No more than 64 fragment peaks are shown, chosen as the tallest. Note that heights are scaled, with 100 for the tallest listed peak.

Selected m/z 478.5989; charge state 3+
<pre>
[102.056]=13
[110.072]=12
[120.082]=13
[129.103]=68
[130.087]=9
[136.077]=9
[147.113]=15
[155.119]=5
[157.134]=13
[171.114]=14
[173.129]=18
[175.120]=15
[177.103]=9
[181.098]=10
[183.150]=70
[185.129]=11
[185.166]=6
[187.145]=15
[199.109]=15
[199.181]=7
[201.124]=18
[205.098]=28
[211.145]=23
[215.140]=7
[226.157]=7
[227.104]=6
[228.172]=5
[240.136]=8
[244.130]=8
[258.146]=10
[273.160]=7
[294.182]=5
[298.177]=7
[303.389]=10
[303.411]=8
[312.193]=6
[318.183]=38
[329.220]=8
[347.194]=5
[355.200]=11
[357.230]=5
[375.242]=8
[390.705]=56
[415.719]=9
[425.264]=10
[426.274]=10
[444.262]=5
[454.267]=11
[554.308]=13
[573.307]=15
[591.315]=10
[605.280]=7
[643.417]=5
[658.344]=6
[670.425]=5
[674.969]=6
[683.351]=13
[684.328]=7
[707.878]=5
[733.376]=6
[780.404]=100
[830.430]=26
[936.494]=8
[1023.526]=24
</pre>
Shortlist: {"LSPISGVPEEHIR": "99%"}
Modified residues: none | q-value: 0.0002 | Protein match: NADH dehydrogenase [ubiquinone] iron-sulfur protein 4, mitochondrial (ND-18, Q9VWI0) | Species: Drosophila melanogaster | Measured neutral mass: 1432.775 Da | Peptide ends: one end was not made by the enzyme | Stretches of unproven order: L1-S2, G6-V7, H11-I12
Peak identities: 102.056 imm(E), 110.072 imm(H), 173.129 a2, 175.120 y1, 201.124 b2, 240.136 int. ISG-H2O, 244.130 int. SGV, 258.146 int. ISG, 298.177 b3, 355.200 int. PISG, 390.705 y6^2, 425.264 y3, 454.267 int. PISGV, 554.308 y4, 683.351 y5, 780.404 y6, 936.494 y8, 1023.526 y9

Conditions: Sample from Drosophila melanogaster. Proteolysis: trypsin. Ion dissociation was performed by HCD.